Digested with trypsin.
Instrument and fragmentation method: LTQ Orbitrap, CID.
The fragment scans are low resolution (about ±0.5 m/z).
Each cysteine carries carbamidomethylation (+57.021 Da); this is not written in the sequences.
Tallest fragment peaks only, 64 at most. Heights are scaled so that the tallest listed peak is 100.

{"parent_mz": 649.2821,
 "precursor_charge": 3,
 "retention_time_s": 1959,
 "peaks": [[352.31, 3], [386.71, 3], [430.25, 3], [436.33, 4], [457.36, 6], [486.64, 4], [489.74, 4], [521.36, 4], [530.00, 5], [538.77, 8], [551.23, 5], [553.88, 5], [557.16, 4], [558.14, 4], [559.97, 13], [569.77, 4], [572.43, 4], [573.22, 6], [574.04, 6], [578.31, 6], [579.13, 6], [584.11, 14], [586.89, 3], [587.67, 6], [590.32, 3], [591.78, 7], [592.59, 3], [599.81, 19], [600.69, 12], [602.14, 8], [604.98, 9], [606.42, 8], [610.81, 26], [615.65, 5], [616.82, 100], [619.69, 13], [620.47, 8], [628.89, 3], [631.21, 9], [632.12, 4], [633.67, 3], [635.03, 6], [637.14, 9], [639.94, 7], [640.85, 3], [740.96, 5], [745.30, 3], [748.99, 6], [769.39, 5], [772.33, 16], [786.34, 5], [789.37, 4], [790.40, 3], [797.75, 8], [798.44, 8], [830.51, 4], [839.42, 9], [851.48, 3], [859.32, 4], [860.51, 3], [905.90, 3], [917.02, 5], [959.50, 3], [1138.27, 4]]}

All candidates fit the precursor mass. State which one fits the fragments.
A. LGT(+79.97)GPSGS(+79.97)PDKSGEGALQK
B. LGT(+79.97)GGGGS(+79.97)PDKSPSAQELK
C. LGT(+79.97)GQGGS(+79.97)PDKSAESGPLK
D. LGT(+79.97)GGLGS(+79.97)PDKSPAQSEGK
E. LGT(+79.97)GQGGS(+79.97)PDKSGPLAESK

The answer is B, LGT(+79.97)GGGGS(+79.97)PDKSPSAQELK. How many b and y ions does each candidate match? 6 for A, 12 for B, 4 for C, 9 for D and 4 for E.

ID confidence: 95%
Fragment matches:
772.33  y7+
859.32  y8+
740.96  y14++
769.39  y15++
797.75  y16++
917.02  y18++
748.99  y16-H3PO4++
839.42  y17-H3PO4++
538.77  b12-H3PO4++
631.21  b14-H3PO4++
851.48  b18-H3PO4++
616.82  prec-H3PO4+++